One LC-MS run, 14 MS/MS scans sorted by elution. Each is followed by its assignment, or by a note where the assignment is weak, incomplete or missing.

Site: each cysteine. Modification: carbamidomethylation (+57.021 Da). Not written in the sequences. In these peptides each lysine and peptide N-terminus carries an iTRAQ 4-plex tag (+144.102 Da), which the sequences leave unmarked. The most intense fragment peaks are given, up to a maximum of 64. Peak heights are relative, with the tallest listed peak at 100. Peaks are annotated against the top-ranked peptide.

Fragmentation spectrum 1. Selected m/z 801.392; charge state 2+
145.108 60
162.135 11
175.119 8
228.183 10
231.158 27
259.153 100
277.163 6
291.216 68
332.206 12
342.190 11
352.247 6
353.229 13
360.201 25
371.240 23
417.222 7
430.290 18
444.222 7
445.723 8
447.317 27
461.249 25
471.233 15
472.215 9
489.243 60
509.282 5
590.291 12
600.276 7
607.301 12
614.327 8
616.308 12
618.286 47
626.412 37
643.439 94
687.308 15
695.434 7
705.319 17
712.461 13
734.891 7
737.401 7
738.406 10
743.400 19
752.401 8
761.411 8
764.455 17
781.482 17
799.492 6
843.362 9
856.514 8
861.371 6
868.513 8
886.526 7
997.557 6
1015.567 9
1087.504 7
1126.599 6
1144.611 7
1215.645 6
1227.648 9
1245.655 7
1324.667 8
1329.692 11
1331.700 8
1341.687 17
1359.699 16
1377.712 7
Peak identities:
y1	291.216
y2	447.317
y4	643.439
b1	259.153
b2	360.201
b3	489.243
b4	618.286
b5	705.319
y2-NH3	430.290
y4-NH3	626.412
y5-H3PO4	712.461
y6-H3PO4	799.492
y7-H3PO4	886.526
y8-H3PO4	1015.567
y9-H3PO4	1144.611
y10-H3PO4	1245.655
b2-H2O	342.190
b3-H2O	471.233
b3-NH3	472.215
b4-H2O	600.276
b5-H2O	687.308
b7-H3PO4	861.371
b10-H3PO4++	607.301
a1	231.158
a2	332.206
a3	461.249
a4	590.291
precursor-H3PO4++	752.401
internal PVR	353.229
tag ion	145.108
First choice: NTEESSS(ph)PVRK 0.95
Chemical formula: C57[13C]6H109N18[15N]2O26P; Bonds covered: 8 of 10; Protein: Zinc finger CCCH domain-containing protein 13 (ZC3H13, Q5T200); Position in protein: 104-114; Protein's organism: Homo sapiens

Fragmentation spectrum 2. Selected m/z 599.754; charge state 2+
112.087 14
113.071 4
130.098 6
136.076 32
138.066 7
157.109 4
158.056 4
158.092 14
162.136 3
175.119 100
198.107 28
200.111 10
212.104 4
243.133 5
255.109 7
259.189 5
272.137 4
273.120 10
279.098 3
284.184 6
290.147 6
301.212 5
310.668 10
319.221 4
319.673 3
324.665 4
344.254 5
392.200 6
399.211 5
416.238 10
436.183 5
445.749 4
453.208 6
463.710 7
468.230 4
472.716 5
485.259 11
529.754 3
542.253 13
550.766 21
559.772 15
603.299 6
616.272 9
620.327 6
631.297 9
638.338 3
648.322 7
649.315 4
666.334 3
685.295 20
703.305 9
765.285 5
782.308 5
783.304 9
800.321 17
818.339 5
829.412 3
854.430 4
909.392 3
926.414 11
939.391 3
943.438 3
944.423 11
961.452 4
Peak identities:
y1	175.119
y2	290.147
y3	453.208
y4	616.272
b1	301.212
b2	416.238
y1-H2O	157.109
y1-NH3	158.092
y2-H2O	272.137
y2-NH3	273.120
y3-NH3	436.183
y5-H3PO4	685.295
y6-H3PO4	800.321
b2-NH3	399.211
b3-H3PO4	485.259
b4-H3PO4	648.322
b4-H3PO4++	324.665
b6-H3PO4	926.414
b6-H3PO4++	463.710
precursor-H3PO4++	550.766
internal YD	279.098
immonium R-NH3	112.087
immonium Y	136.076
b4-H3PO4 isotope	649.315
First choice: RDS(ph)YYDR 0.98
Chemical formula: C45[13C]3H72N14[15N]O19P; Bonds covered: 6 of 6; Protein: Transformer-2 protein homolog alpha (TRA2A, Q13595); Position in protein: 234-240; Protein's organism: Homo sapiens

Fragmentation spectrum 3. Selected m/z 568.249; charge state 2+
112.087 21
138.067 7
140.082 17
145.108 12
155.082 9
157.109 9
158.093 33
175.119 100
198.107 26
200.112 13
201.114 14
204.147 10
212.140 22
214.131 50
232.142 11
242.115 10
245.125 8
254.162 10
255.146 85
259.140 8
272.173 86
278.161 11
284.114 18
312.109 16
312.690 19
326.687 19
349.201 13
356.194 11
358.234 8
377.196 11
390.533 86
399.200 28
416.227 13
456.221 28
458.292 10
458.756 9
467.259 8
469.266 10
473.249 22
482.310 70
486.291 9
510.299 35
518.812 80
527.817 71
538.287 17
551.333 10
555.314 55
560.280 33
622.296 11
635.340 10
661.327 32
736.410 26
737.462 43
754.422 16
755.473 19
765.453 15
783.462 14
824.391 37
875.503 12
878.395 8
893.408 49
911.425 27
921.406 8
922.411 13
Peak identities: none made
First choice: no reliable match

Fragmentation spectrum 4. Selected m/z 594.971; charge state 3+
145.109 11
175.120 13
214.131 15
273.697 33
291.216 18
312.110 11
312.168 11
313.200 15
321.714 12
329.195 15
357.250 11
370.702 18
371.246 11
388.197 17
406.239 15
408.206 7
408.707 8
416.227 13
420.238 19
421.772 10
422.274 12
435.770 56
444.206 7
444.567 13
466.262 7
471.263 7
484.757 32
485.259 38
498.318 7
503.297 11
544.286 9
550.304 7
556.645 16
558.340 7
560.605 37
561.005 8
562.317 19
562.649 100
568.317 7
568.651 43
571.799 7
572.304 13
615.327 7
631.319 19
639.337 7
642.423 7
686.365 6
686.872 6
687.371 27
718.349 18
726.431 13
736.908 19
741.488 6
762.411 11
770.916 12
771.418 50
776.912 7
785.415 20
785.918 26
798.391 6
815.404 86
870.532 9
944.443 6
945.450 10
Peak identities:
y1	175.120
y3	329.195
y4	416.227
y5	544.286
y6	631.319
y7	718.349
y8	815.404
y8++	408.206
y9	944.443
y12++	686.872
b1	312.110
b4++	370.702
b5++	420.238
b6++	484.757
y2-H2O	214.131
y3-NH3	312.168
b2-H3PO4	313.200
b4-H3PO4	642.423
b4-H3PO4++	321.714
b5-H3PO4	741.488
b5-H3PO4++	371.246
b6-H3PO4	870.532
b6-H3PO4++	435.770
precursor-H3PO4+++	562.317
internal GKVE	558.340
tag ion	145.109
b6++ isotope	485.259
First choice: S(ph)VGKVEPSSQSPGR 0.99
Chemical formula: C66[13C]6H124N21[15N]2O27P; Bonds covered: 11 of 13; Protein: ELKS/Rab6-interacting/CAST family member 1 (ERC1, Q8IUD2); Position in protein: 7-20; Protein's organism: Homo sapiens

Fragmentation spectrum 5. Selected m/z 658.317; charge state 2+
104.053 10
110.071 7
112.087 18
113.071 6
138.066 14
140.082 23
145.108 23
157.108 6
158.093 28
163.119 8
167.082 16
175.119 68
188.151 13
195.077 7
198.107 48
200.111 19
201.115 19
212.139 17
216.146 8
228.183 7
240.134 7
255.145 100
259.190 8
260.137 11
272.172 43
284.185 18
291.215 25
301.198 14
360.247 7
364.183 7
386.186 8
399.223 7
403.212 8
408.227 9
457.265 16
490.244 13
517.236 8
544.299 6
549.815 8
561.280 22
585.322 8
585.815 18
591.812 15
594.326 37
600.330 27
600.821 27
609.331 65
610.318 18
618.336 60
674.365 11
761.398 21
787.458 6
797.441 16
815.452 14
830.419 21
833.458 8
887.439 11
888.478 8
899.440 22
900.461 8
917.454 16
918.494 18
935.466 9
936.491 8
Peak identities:
y1	175.119
y2	272.172
y3	403.212
y4	490.244
y5	561.280
y6	674.365
y7	761.398
y1-H2O	157.108
y1-NH3	158.093
y2-NH3	255.145
y3-NH3	386.186
y8-H3PO4	830.419
y9-H3PO4	917.454
b3-H3PO4	457.265
b4-H3PO4	544.299
b7-H3PO4	815.452
b7-H3PO4++	408.227
a2	360.247
precursor-H3PO4++	609.331
immonium M	104.053
immonium R-NH3	112.087
tag ion	145.108
First choice: RSS(ph)SIASMPR 0.80; else RS(ph)SSIASMPR 0.10; else RSSS(ph)IASMPR 0.05
The fragments leave the site open.
Protein: RING finger protein 223 (RNF223, E7ERA6); Position in protein: 17-26; Protein's organism: Homo sapiens

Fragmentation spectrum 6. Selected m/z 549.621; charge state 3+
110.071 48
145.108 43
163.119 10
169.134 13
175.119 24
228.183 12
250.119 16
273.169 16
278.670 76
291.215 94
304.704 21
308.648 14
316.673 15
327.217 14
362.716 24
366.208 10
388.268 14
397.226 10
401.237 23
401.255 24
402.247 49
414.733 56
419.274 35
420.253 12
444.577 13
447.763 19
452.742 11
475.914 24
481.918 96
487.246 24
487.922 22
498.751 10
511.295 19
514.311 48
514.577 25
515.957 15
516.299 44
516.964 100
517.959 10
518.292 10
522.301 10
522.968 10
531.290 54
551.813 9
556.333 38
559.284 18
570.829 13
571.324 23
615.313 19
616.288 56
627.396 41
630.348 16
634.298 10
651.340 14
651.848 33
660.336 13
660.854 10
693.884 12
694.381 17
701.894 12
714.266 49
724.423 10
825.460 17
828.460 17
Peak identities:
y1	291.215
y2	419.274
y3	556.333
y3++	278.670
y5	724.423
y5++	362.716
b1	273.169
b3	514.311
b4	627.396
y2-NH3	402.247
y6-H3PO4++	397.226
y8-H3PO4++	518.292
y9-NH3++	615.313
b6-H3PO4	825.460
precursor-H3PO4+++	516.964
immonium H	110.071
tag ion	145.108
First choice: QQLLES(ph)PAHQK 0.95
Chemical formula: C63[13C]6H116N19[15N]2O23P; Bonds covered: 7 of 10; Protein: Calmodulin-regulated spectrin-associated protein 1 (CAMSAP1, Q5T5Y3); Position in protein: 212-222; Protein's organism: Homo sapiens

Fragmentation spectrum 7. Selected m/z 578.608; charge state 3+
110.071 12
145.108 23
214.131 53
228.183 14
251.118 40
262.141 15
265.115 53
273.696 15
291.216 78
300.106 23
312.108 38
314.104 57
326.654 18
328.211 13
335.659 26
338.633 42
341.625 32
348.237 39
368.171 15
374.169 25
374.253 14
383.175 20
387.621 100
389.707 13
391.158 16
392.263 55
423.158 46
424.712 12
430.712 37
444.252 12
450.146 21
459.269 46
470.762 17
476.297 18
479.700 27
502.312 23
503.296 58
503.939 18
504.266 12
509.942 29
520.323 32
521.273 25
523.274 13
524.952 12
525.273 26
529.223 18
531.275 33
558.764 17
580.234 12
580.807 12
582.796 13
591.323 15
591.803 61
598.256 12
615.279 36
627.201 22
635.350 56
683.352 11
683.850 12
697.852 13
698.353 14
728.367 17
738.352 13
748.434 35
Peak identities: none made
First choice: unidentified

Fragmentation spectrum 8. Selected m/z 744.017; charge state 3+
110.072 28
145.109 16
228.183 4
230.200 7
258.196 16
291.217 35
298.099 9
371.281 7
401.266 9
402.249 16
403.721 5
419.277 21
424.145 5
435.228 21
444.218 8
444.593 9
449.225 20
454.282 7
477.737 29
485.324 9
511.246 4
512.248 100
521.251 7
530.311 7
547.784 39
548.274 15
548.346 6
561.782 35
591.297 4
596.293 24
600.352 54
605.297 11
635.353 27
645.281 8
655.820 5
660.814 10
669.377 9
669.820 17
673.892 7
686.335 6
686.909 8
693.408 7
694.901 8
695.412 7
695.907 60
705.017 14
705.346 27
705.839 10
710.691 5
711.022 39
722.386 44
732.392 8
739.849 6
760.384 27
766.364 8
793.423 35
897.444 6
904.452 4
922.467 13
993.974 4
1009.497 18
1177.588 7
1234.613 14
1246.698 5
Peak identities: none made
First choice: no peptide assigned

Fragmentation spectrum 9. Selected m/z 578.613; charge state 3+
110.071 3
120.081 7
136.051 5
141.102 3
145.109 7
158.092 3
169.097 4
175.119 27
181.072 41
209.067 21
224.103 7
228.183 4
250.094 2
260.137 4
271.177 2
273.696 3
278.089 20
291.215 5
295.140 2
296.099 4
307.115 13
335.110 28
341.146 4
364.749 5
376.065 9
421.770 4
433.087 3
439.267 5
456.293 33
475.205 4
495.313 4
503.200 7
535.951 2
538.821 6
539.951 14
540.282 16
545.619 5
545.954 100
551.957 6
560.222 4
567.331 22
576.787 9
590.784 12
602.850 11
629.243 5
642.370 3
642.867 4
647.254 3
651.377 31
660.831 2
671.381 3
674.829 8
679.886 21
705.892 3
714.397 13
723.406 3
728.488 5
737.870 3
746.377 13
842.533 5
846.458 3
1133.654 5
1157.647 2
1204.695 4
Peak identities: none made
First choice: unassigned

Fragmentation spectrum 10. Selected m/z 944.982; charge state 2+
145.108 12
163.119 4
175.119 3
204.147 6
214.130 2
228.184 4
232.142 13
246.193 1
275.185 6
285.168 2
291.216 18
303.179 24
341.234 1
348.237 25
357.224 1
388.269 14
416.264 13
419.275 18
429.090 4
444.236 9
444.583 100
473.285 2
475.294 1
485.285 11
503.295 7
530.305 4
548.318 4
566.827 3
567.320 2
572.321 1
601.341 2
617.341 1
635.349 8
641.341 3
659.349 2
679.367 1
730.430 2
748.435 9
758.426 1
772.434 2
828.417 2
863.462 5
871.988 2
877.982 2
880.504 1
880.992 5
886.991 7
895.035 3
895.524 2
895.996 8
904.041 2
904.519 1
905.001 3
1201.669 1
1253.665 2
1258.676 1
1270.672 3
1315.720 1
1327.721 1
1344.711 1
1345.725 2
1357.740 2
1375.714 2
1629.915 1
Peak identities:
y1	291.216
y2	348.237
y3	419.275
y4	548.318
y5	635.349
y6	748.435
y7	863.462
y9++	566.827
b1	232.142
b2	303.179
b3	416.264
b4	503.295
y4-H2O	530.305
y5-H2O	617.341
y6-H2O	730.430
y10-H3PO4	1201.669
y10-H3PO4++	601.341
b2-H2O	285.168
b4-H2O	485.285
b5-H2O	572.321
b6-H3PO4	659.349
b7-H3PO4	772.434
a1	204.147
a2	275.185
a3	388.269
a4	475.294
precursor-H3PO4++	895.996
tag ion	145.108
y9++ isotope	567.320
First choice: SALSSS(ph)LRDLSEAGK 0.90; else SALSS(ph)SLRDLSEAGK 0.10
The fragments leave the site open.
Chemical formula: C70[13C]6H134N21[15N]2O30P; Bonds covered: 12 of 14; Protein: IQ motif and SEC7 domain-containing protein 1 (IQSEC1, Q6DN90); Position in protein: 920-934; Protein's organism: Homo sapiens

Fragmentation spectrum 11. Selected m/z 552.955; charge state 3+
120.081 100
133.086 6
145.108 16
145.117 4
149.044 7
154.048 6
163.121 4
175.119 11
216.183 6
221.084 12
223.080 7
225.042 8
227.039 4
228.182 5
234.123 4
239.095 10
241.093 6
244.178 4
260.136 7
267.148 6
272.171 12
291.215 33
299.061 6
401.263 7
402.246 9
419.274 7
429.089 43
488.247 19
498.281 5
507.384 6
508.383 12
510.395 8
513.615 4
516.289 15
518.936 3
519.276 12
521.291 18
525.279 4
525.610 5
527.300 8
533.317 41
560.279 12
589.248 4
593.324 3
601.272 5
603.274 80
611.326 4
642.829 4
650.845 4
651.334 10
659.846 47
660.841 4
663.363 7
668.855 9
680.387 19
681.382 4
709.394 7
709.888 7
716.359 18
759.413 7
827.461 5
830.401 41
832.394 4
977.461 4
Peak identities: none made
First choice: unassigned

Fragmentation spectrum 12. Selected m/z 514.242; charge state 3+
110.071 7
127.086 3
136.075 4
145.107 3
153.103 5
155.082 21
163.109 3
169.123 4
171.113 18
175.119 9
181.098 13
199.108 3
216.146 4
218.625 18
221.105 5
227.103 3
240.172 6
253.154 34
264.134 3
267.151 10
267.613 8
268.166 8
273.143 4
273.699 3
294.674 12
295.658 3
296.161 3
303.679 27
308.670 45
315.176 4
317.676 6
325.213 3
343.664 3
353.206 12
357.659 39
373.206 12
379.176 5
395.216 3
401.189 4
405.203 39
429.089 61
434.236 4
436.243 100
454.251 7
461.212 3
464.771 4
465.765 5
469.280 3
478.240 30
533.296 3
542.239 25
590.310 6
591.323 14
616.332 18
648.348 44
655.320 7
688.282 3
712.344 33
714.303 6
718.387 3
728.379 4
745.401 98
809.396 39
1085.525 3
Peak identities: none made
First choice: not identified

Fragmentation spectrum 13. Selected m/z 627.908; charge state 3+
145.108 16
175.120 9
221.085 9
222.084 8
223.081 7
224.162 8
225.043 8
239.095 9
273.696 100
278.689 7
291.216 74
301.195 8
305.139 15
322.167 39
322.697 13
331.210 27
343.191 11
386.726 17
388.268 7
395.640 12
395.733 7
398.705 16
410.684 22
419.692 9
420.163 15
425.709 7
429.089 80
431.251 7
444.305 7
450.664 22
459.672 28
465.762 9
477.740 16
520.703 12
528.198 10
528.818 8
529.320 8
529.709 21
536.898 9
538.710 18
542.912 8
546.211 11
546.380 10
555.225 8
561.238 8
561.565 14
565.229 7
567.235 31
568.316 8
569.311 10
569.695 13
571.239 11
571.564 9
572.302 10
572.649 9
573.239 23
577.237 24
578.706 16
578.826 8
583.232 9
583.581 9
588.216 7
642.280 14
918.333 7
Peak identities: none made
First choice: unidentified

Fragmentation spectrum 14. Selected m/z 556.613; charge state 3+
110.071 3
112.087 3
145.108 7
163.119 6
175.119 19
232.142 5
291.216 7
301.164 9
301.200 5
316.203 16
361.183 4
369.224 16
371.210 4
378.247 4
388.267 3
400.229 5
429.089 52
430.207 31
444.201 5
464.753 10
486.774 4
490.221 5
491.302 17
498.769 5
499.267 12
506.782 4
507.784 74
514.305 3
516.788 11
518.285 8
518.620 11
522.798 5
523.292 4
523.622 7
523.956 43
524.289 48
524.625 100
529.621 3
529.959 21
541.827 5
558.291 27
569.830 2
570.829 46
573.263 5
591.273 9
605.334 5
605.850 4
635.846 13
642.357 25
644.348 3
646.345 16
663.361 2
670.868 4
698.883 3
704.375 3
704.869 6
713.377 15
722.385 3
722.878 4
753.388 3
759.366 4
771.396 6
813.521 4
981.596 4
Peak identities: none made
First choice: none found

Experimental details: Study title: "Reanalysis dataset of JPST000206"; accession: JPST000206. Source species: Homo sapiens. Conditions of this sample: strain: HCT116; material: cells; extract: IMAC phosphopeptide enrichment; itraq mix: metastatic clone (116, 117) and non-metastatic parent clone (114, 115). The protease used was trypsin. Acquisition was done on LTQ Orbitrap Velos.